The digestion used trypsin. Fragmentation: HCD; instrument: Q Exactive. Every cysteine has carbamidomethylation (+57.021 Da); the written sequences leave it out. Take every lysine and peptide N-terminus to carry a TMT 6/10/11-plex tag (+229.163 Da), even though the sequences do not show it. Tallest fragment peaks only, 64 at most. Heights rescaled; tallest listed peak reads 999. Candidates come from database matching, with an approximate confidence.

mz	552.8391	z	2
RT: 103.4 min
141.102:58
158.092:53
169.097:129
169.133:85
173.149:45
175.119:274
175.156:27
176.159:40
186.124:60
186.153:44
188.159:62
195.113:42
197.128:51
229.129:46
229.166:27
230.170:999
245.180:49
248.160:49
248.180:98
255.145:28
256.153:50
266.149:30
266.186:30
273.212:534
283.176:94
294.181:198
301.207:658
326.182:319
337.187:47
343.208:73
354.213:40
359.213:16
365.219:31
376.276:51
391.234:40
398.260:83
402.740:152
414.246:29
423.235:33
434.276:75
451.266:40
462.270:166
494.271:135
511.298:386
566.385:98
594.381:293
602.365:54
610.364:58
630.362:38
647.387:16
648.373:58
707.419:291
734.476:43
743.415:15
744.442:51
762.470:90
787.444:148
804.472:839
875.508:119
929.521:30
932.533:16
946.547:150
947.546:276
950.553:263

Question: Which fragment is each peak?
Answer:
y1	175.119
y3	343.208
y4	414.246
y5	511.298
y5^2	256.153
y6	610.364
y7	707.419
y7^2	354.213
y8	804.472
y8^2	402.740
b1	301.207
b2	398.260
b4	594.381
b6	762.470
y1-17	158.092
y2-17	229.129
y3-17	326.182
y5-17	494.271
y8-17	787.444
a1	273.212
a4	566.385
a6	734.476
int PA-28	141.102
int PA	169.097
int PV-28	169.133
int PP	195.113
int PV	197.128
int PAP	266.149
int PPV	294.181
int PAPA	337.187
int PVPA	365.219
int PPVP	391.234
int PPVPA	462.270
intact tag	230.170

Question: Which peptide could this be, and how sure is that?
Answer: APPVPAPAR 0.99